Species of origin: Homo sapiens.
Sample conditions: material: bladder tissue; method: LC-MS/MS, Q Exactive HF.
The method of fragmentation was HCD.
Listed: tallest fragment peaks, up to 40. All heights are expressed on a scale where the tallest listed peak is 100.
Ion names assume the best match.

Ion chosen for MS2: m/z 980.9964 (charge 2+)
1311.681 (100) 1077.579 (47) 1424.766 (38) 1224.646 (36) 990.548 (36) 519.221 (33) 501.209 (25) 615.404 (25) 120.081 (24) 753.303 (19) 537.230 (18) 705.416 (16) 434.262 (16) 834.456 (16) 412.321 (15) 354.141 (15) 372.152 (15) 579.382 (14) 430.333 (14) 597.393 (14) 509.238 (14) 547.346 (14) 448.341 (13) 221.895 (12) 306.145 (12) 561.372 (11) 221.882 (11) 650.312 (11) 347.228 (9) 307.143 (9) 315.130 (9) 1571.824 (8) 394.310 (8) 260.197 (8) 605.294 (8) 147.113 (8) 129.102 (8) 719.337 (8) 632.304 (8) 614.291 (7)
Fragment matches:
120.081,imm F
129.102,y1-H2O
147.113,y1
260.197,y2
306.145,internal-TGF
315.130,b4-H2O
347.228,y3
372.152,b5-H2O
434.262,y4
509.238,a6
519.221,b6-H2O
537.230,b6
547.346,y5
632.304,b7-H2O
650.312,b7
705.416,y7
719.337,b8-H2O
834.456,y8
990.548,y10
1077.579,y11
1224.646,y12
1311.681,y13
1424.766,y14
1571.824,y15
Candidate: SGSTGFISFSGVESALSSLK
Conf.: 99%
Modified residues: none
Formula: C86H137N21O31
Calculated monoisotopic mass: 1959.9789 Da
Share of listed intensity explained: 70%
Bond coverage: 13 of 19
Protein: E3 SUMO-protein ligase NSE2 (NSMCE2, Q96MF7)
Protein's organism: Homo sapiens
Neutral mass: 1959.978 Da
Stretches of unproven order: S1-G5, G11-V12, S14-A15